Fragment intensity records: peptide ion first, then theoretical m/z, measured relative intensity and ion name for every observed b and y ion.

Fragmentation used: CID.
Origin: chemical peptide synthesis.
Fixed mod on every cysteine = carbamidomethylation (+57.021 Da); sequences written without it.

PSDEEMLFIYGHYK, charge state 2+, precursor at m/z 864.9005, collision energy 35
300.119 = 7 b3
310.176 = 7 y2
429.162 = 13 b4
447.235 = 8 y3
504.257 = 27 y4
558.204 = 15 b5
650.823 = 5 y10^2
667.320 = 68 y5
689.245 = 17 b6
710.316 = 7 b12^2
715.345 = 6 y11^2
772.858 = 13 y12^2
780.404 = 56 y6
791.848 = 7 b13^2
802.329 = 27 b7
816.374 = 16 y13^2
927.472 = 100 y7
949.397 = 28 b8
1040.556 = 57 y8
1062.481 = 24 b9
1171.597 = 45 y9
1225.545 = 16 b10
1282.566 = 9 b11
1300.639 = 24 y10
1419.625 = 17 b12
1429.682 = 10 y11
1544.709 = 6 y12
1582.688 = 6 b13
1631.741 = 4 y13

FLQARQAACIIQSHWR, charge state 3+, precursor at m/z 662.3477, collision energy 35
261.160 = 9 b2
357.178 = 9 y5^2
361.198 = 28 y2
372.711 = 9 b6^2
389.218 = 6 b3
408.230 = 9 b7^2
413.720 = 19 y6^2
443.748 = 6 b8^2
460.255 = 9 b4
470.262 = 16 y7^2
498.257 = 25 y3
523.764 = 41 b9^2
550.277 = 19 y8^2
580.306 = 41 b10^2
585.289 = 78 y4
616.357 = 28 b5
621.314 = 41 y10^2
636.848 = 38 b11^2
685.343 = 6 y11^2
700.877 = 16 b12^2
713.348 = 78 y5
744.415 = 12 b6
763.394 = 12 y12^2
798.912 = 28 y13^2
812.922 = 19 b14^2
815.452 = 28 b7
826.432 = 72 y6
862.942 = 100 y14^2
886.489 = 25 b8
905.962 = 25 b15^2
919.484 = 19 y15^2
939.516 = 25 y7
1046.520 = 28 b9
1099.547 = 12 y8
1159.604 = 22 b10
1272.688 = 6 b11

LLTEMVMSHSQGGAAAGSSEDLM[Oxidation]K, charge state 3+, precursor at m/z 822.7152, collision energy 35
294.148 = 2 y2
328.223 = 2 b3
407.232 = 3 y3
413.187 = 2 y7^2
457.266 = 3 b4
477.216 = 3 y9^2
512.734 = 7 y10^2
522.259 = 12 y4
548.253 = 2 y11^2
565.273 = 1 b10^2
576.764 = 4 y12^2
588.306 = 3 b5
605.274 = 5 y13^2
629.302 = 7 b11^2
651.302 = 18 y5
657.813 = 6 b12^2
669.304 = 4 y14^2
686.323 = 14 b13^2
687.375 = 7 b6
712.820 = 10 y15^2
721.842 = 16 b14^2
738.334 = 22 y6
757.361 = 51 b15^2
781.349 = 7 y16^2
792.879 = 100 b16^2
864.906 = 20 b18^2
882.387 = 90 y8
890.385 = 11 y18^2
905.447 = 4 b8
908.422 = 13 b19^2
939.920 = 4 y19^2
953.424 = 43 y9
972.943 = 22 b20^2
1005.440 = 6 y20^2
1024.462 = 19 y10
1030.457 = 10 b21^2
1042.506 = 3 b9
1069.961 = 4 y21^2
1086.999 = 15 b22^2
1095.499 = 6 y11
1120.485 = 13 y22^2
1129.538 = 3 b10
1152.520 = 4 y12
1160.516 = 29 b23^2
1177.027 = 2 y23^2
1209.542 = 3 y13
1257.597 = 6 b11
1314.618 = 3 b12
1442.677 = 6 b14
1513.714 = 1 b15